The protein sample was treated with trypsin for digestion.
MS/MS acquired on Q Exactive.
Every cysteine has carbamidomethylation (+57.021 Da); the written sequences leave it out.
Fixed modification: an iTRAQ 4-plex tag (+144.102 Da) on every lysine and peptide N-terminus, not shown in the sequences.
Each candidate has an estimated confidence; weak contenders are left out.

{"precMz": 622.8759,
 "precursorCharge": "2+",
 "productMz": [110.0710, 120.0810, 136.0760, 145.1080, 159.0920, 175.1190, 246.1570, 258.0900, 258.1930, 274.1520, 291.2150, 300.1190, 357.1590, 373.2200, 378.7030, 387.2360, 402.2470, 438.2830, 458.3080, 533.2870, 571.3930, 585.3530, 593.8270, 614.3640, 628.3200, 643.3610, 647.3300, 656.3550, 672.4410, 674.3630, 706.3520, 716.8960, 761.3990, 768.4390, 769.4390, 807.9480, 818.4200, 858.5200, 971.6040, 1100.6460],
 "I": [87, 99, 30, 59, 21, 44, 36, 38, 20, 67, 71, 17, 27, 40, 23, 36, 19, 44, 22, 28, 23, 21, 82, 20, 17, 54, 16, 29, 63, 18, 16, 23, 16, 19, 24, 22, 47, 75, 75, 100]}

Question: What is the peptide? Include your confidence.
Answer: ELWTILLGR 99%

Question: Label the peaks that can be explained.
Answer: 175.1190 y1+ | 458.3080 y4+ | 571.3930 y5+ | 672.4410 y6+ | 858.5200 y7+ | 971.6040 y8+ | 274.1520 b1+ | 387.2360 b2+ | 674.3630 b4+ | 656.3550 b4-H2O+ | 769.4390 b5-H2O+ | 246.1570 a1+ | 614.3640 parent-NH3++ | 159.0920 immonium W | 145.1080 intact tag